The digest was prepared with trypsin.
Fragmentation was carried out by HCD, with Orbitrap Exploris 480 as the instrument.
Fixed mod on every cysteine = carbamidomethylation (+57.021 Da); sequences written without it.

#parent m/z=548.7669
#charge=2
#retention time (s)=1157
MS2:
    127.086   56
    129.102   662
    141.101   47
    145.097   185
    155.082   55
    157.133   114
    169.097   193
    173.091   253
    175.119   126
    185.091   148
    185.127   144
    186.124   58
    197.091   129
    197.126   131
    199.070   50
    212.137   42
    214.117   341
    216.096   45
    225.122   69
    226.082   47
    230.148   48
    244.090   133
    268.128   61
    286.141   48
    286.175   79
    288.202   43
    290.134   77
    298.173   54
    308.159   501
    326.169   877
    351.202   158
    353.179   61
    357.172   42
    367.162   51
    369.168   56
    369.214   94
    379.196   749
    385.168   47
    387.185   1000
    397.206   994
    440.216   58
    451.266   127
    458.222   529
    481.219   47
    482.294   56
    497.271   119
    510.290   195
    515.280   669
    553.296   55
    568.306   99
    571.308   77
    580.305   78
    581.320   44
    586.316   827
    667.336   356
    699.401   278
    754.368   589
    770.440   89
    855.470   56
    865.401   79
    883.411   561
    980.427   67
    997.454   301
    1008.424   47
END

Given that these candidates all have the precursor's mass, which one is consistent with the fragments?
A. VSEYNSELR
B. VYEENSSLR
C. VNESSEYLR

Result: C, VNESSEYLR.

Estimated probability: 0.99
Fragment annotation:
175.119 → y1
186.124 → a2
197.091 → b2-17
214.117 → b2
288.202 → y2
451.266 → y3
580.305 → y4
667.336 → y5
754.368 → y6
865.401 → y7-18
883.411 → y7
980.427 → y8-17
997.454 → y8